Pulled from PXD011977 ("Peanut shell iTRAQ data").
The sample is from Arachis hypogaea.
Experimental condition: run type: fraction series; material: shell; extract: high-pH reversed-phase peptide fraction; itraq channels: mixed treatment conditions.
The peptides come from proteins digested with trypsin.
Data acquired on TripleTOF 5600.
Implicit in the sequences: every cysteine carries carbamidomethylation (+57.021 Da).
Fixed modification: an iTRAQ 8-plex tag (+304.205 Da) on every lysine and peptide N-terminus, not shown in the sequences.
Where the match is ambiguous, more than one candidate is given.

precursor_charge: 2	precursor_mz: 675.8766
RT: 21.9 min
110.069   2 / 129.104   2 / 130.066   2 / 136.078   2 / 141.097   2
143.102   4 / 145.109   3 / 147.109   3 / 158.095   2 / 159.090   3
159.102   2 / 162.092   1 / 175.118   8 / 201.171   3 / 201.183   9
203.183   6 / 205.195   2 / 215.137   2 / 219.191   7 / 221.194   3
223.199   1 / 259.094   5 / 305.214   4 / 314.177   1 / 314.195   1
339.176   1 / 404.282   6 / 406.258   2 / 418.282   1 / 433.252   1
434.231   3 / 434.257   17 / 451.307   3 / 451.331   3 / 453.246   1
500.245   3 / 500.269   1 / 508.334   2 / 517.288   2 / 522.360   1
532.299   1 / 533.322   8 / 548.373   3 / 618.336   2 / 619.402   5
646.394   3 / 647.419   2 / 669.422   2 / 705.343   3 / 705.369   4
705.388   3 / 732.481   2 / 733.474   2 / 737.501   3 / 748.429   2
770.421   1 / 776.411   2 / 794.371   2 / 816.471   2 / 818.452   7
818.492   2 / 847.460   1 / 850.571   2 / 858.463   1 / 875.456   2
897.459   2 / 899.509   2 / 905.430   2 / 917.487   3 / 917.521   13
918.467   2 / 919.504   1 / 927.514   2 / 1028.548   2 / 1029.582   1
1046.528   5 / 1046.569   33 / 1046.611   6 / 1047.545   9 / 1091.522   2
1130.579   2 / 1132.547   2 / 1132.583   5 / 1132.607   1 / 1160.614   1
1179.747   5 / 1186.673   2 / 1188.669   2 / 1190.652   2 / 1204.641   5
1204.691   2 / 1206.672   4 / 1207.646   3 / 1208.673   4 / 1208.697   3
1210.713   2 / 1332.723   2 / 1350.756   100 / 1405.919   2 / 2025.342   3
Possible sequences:
1. EVISTWGVR 99%
Error: -16.5 ppm; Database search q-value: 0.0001; Precursor neutral mass: 1349.739 Da
Fragment annotation: {"175.118": "y1", "517.288": "y4", "618.336": "y5", "705.369": "y6", "818.452": "y7", "917.521": "y8", "434.257": "b1", "533.322": "b2", "158.095": "y1-NH3", "899.509": "y8-H2O", "816.471": "b5-H2O", "406.258": "a1", "159.090": "imm W", "305.214": "whole tag"}